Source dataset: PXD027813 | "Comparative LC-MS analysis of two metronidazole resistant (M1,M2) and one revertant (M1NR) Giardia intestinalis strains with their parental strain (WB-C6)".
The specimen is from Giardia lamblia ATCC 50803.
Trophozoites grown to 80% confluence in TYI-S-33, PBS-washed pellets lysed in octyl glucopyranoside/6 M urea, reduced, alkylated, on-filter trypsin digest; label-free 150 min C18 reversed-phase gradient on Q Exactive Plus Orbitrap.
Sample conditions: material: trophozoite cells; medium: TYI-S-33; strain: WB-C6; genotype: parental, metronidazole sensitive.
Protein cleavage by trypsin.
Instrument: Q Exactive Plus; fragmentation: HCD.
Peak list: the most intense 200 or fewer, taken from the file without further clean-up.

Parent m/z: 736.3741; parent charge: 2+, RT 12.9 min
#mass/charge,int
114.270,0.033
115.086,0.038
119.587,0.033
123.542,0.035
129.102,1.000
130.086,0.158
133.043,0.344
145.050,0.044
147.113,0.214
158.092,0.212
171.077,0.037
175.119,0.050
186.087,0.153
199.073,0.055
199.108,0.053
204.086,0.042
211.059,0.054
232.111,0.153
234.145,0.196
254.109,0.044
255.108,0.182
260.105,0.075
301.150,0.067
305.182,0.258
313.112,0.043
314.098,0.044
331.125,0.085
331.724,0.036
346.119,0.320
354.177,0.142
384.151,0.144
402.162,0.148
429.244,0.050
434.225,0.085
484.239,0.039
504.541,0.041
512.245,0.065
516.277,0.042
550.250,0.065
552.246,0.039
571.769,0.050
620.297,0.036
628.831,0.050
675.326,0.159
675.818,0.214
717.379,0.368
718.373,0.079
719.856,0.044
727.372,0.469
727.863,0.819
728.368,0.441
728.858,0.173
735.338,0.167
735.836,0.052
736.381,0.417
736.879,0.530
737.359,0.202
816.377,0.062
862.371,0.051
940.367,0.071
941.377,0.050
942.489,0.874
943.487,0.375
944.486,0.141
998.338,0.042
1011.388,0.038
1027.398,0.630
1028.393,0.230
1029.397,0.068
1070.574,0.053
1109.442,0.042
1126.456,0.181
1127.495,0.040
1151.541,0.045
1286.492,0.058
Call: QSDAKPQPSVEASK 99%
Elemental formula: C61H102N18O24
Error: +1.5 ppm
Intensity explained: 50%
Backbone bonds with an ion: 9 of 13
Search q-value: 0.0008
Measured neutral mass: 1470.734 Da
Marked peaks: 129.102 [y1-H2O] | 130.086 [y1-NH3] | 147.113 [y1] | 199.073 [b2-NH3] | 234.145 [y2] | 305.182 [y3] | 313.112 [b3-H2O] | 314.098 [b3-NH3] | 331.125 [b3] | 384.151 [b4-H2O] | 402.162 [b4] | 434.225 [y4] | 484.239 [internal-PSVEA] | 512.245 [b5-H2O] | 628.831 [y12^2] | 717.379 [y7] | 727.372 [parent-H2O^2] | 727.863 [parent-NH3^2] | 728.368 [parent-NH3^2 M+1] | 942.489 [y9] | 943.487 [y9 M+1] | 944.486 [y9 M+2]